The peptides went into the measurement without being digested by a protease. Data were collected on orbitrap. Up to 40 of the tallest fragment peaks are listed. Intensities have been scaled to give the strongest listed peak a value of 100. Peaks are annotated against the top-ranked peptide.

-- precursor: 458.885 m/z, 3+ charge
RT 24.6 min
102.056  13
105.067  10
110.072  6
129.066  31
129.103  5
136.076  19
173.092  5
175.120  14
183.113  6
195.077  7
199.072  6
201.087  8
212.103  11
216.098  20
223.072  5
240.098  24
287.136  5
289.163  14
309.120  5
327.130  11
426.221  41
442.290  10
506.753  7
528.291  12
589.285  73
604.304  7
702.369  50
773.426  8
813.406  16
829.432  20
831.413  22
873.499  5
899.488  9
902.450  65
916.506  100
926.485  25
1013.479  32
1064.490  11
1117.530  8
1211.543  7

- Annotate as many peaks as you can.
  175.120 is y1; 289.163 is y2; 426.221 is y3; 589.285 is y4; 702.369 is y5; 831.413 is y6; 902.450 is y7; 813.406 is y6-H2O; 1013.479 is y8-NH3; 506.753 is y8-H2O 2+; 240.098 is b2-H2O; 327.130 is b3-H2O; 102.056 is a1; 173.092 is int AE-CO; 201.087 is int AE; 216.098 is int QS; 287.136 is int SQA; 110.072 is imm H; 136.076 is imm Y

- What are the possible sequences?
  EQSQAEIYHNR
Estimated confidence: 99%